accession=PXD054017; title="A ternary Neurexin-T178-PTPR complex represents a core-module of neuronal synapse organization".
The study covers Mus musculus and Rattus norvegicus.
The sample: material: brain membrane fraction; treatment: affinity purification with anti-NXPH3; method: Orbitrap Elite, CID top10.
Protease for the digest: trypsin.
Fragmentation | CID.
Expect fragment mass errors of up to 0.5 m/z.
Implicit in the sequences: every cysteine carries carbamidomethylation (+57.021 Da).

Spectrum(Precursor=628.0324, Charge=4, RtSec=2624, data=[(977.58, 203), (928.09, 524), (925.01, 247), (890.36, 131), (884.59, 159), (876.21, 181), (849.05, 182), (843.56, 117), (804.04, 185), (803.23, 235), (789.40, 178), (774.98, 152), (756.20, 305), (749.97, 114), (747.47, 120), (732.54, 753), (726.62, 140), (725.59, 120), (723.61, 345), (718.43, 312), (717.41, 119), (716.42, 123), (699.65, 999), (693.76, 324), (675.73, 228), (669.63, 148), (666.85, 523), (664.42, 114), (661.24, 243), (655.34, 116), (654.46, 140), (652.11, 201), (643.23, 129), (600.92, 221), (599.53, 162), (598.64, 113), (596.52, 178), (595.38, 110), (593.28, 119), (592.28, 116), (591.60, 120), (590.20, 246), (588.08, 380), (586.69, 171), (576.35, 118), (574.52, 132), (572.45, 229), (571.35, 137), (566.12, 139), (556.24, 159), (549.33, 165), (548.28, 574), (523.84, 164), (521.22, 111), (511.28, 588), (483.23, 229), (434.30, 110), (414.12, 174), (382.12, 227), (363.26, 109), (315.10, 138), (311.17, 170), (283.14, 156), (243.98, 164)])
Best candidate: DGAAVAAVSADRDS(+79.97)PPCAGLNATSR
Confidence: medium
Alternatives: DGAAVAAVS(+79.97)ADRDSPPCAGLNATSR, very low
The site of the modification is ambiguous.
Measured neutral mass: 2508.100 Da
Marked peaks (top candidate): b15++ or y21+++ = 732.54, y5+ = 548.28, y17++ = 928.09, y7+ = 718.43, y22+++ = 756.20, b19++ = 925.01, y6+ = 661.24, y11++ = 572.45, y18++ = 977.58, y15++ = 849.05, y8+ = 789.40, b5+ = 414.12, y5+ M+1 = 549.33, b3+ = 243.98, b7+ = 556.24, y16++ = 884.59, b4+ = 315.10, y13-H3PO4++ = 664.42, y4+ = 434.30, y3+ = 363.26